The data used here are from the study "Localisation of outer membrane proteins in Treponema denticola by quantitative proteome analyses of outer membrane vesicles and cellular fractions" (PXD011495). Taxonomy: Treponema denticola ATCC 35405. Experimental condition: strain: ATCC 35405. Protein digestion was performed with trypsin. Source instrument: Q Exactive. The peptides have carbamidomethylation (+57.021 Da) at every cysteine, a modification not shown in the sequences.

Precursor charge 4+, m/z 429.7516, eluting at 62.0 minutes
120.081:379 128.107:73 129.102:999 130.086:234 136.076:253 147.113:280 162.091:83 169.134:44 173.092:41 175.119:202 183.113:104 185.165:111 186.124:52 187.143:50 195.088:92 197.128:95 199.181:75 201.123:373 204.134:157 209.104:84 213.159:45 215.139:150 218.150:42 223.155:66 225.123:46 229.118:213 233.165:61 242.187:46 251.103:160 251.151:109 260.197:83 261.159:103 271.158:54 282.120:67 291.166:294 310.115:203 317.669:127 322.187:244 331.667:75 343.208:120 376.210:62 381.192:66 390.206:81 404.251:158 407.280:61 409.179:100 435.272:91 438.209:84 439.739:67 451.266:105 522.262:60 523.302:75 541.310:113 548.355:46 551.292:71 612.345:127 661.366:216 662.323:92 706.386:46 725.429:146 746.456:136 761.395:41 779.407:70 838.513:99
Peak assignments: y1 +K at 147.113, y2 +G at 204.134, y3 +S at 291.166, y4 +L at 404.251, y5 +H at 541.310, y5++ at 271.158, y6 +A at 612.345, y7 +L at 725.429, y8 +I at 838.513, b2 +VE at 229.118, b7 at 779.407, b7++ at 390.206, b8++ +V at 439.739, y1-H2O at 129.102, y1-NH3 at 130.086, y2-H2O at 186.124, y5-H2O at 523.302, b7-H2O at 761.395, a2 at 201.123, internal N[+0.9840]GH at 310.115, internal LAH at 322.187, internal ILAH at 435.272, internal KN[+0.9840]GH at 438.209
Potential peptides: {"VELKN[+0.9840]GHVILAHLSGK": "fairly confident, 95%"}
Mods: deamidation on N5 | Formula: C77H130N22O22 | Precursor error: +2.5 ppm | Share of listed intensity explained: 51% | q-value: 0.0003 | Source protein: Translation initiation factor IF-1 (infA, P61696) | Protein positions: 24-39 | Species: Treponema denticola | Neutral mass: 1714.977 Da | Residues whose order the peaks leave open: V1-E2, L3-H7